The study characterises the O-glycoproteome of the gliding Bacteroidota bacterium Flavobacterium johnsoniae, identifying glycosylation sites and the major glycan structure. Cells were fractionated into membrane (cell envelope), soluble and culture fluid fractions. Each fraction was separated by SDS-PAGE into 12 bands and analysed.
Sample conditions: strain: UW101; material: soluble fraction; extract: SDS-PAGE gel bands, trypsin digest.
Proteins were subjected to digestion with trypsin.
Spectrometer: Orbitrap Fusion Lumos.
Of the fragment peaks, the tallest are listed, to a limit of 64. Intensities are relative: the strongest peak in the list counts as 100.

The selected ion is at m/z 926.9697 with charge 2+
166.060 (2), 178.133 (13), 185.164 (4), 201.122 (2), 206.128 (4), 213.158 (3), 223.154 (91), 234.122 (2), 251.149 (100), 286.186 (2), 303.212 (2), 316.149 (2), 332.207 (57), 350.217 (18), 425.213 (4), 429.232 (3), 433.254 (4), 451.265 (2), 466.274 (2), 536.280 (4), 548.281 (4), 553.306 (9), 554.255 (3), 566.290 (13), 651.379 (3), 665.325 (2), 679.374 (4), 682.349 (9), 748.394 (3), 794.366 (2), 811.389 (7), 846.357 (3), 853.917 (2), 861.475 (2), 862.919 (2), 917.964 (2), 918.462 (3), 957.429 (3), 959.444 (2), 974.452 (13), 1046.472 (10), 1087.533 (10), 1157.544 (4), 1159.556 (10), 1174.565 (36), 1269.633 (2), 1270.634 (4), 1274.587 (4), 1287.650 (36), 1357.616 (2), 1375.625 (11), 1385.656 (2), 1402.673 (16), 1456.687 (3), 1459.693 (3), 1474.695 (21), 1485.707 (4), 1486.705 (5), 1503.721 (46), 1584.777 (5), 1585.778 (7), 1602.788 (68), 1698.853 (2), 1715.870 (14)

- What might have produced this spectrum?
  HLVTDISLYEESYRK
Certainty: 0.99

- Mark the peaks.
  303.212 y2; 466.274 y3; 553.306 y4; 682.349 y5; 811.389 y6; 974.452 y7; 1087.533 y8; 1174.565 y9; 1287.650 y10; 1402.673 y11; 1503.721 y12; 1602.788 y13; 1715.870 y14; 251.149 b2; 350.217 b3; 451.265 b4; 566.290 b5; 679.374 b6; 853.917 b14 2+; 286.186 y2-NH3; 536.280 y4-NH3; 665.325 y5-NH3; 794.366 y6-NH3; 957.429 y7-NH3; 1157.544 y9-NH3; 1269.633 y10-H2O; 1270.634 y10-NH3; 1385.656 y11-NH3; 1485.707 y12-H2O; 1486.705 y12-NH3; 1584.777 y13-H2O; 1585.778 y13-NH3; 1698.853 y14-NH3; 332.207 b3-H2O; 433.254 b4-H2O; 548.281 b5-H2O; 748.394 b7-H2O; 861.475 b8-H2O; 223.154 a2; 651.379 a6; 917.964 precursor-H2O 2+; 918.462 precursor-NH3 2+; 185.164 int LV-CO; 201.122 int VT; 213.158 int LV; 316.149 int VTD; 429.232 int LVTD

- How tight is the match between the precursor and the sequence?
  Error in ppm: -6.4 (calculated m/z 926.9756).

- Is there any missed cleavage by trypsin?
  It contains 1, located after R14.